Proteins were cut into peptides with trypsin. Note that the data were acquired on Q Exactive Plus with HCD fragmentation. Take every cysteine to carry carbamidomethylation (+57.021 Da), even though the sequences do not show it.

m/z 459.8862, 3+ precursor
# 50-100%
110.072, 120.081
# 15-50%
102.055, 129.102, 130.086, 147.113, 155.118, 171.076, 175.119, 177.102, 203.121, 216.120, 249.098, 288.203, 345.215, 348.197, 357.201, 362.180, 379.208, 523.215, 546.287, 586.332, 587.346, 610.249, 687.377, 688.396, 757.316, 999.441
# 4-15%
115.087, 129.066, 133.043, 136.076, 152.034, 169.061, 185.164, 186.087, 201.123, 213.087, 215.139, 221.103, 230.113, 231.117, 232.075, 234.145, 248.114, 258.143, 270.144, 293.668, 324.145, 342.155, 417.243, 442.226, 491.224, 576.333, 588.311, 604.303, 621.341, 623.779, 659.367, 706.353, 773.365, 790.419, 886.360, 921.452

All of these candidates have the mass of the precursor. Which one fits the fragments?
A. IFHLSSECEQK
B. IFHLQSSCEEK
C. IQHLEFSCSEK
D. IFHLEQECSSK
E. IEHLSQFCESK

C.

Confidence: 99%
Peaks accounted for: immonium F (120.081), immonium H (110.072), y1-H2O+ (129.102), y1+ (147.113), b3+ (379.208), y5+ (610.249), y1-NH3+ (130.086), immonium E (102.055), y6+ (757.316), y8+ (999.441), b3-NH3+ (362.180), y4+ (523.215), y7+ (886.360), y10-H2O++ (623.779), b5-NH3+ (604.303), immonium C(cam) (133.043), y2-H2O+ (258.143), y8-H2O++ (491.224)